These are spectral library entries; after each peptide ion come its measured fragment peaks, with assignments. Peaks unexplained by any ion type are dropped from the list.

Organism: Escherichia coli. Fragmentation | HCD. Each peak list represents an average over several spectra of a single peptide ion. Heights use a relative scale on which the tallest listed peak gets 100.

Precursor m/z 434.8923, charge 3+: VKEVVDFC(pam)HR
102.055: 8% = imm. E
110.071: 38% = imm. H
112.087: 7% = imm. R-NH3
120.080: 67% = imm. F
158.092: 11% = y1-NH3
175.119: 100% = y1
312.177: 14% = y2
317.150: 12% = y4^2
374.662: 8% = y5^2
424.198: 10% = y6^2
486.224: 10% = y3
529.245: 11% = y8-H2O^2
633.290: 16% = y4
748.320: 21% = y5
847.385: 14% = y6
Confidence: 0.99

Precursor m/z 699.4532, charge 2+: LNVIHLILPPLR
110.071: 51% = imm. H
175.119: 100% = y1
228.134: 80% = b2
327.203: 55% = b3
479.813: 32% = y8^2
482.309: 44% = y4
577.347: 16% = b5
595.392: 27% = y5
690.432: 15% = b6
708.479: 40% = y6
803.509: 12% = b7
821.560: 37% = y7
958.632: 45% = y8
Confidence: 0.99